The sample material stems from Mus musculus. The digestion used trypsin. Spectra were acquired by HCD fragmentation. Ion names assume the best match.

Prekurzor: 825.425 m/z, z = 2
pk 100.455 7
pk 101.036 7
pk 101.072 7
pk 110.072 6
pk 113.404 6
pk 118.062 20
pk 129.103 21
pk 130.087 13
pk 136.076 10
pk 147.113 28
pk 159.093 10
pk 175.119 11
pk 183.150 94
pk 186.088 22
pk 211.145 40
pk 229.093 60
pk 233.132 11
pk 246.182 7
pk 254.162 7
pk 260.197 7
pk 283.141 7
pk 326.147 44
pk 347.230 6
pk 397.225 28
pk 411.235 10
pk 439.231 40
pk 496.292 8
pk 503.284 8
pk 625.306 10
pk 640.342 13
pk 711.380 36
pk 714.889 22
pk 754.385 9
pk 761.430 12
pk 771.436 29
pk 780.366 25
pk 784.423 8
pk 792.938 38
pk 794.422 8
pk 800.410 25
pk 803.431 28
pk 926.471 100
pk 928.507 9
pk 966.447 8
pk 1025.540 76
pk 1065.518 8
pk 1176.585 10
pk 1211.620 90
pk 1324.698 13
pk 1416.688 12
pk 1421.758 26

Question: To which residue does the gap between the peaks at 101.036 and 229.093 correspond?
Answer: The gap comes to 128.057. The residue that fits is glutamine (Q), residue mass 128.059.

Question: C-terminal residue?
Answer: It is lysine (K).

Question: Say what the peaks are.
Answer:
  926.471 y8
  183.150 int. PI-CO
  1211.620 y10
  1025.540 y9
  229.093 b2
  326.147 b3
  211.145 int. PI
  439.231 b4
  711.380 y12 2+
  397.225 int. PIW
  147.113 y1
  1421.758 y12
  186.088 int. AN
  129.103 y1-H2O
  640.342 y5
  1324.698 y11
  130.087 y1-NH3
  411.235 a4
  159.093 imm. W
  625.306 b5
  754.385 y6
  503.284 y4
  496.292 int. PIWV
  101.072 imm. Q
  246.182 y2
  101.036 b1
  110.072 imm. H

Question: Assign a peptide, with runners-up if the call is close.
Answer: [Carbamyl]-GQPIWVTANHQEVK (confidence 0.90)

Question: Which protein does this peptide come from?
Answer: Ectonucleotide pyrophosphatase/phosphodiesterase family member 1 (Enpp1, P06802), residues 285 to 298.

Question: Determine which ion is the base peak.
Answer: You are looking at y8 at m/z 926.471, which corresponds to the last 8 residues (TANHQEVK), charge 1+.

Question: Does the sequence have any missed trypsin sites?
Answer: None present.

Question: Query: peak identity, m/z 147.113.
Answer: Peak m/z 147.113 -> y1: the last residue (K), charge 1+.